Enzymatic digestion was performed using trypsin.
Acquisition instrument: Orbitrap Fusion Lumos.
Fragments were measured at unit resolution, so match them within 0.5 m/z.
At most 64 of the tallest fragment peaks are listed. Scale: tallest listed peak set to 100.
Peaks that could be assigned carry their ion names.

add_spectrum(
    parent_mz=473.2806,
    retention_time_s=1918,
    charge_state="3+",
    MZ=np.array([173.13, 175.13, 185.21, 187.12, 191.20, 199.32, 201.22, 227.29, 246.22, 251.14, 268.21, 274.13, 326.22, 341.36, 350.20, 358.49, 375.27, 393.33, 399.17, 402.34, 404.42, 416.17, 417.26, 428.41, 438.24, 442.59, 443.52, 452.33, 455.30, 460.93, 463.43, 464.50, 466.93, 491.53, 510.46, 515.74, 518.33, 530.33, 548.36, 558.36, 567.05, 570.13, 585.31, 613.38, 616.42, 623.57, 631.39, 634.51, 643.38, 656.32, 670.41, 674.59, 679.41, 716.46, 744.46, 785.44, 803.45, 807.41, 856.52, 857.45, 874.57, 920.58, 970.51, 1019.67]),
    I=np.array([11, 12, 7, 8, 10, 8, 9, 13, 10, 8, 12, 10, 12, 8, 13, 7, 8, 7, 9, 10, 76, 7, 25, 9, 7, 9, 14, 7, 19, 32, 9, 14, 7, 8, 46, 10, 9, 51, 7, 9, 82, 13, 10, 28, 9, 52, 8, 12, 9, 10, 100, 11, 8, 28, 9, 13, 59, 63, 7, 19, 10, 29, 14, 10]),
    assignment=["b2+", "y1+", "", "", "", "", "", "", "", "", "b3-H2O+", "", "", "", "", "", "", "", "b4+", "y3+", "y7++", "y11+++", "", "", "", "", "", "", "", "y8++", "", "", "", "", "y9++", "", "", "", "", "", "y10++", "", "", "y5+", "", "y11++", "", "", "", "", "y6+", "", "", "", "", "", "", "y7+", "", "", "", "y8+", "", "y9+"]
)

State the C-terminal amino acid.
R, arginine.

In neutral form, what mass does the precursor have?
First m/z − 1.00728, then × 3: 1416.820 Da.

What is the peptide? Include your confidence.
1) ATLLVLHGPNLNR [99%]

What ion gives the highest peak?
That peak, m/z 670.41, is y6+: the last 6 residues (GPNLNR), charge 1+.

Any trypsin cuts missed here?
None were missed.

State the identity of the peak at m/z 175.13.
It is y1+ at m/z 175.13: the last residue (R), charge 1+.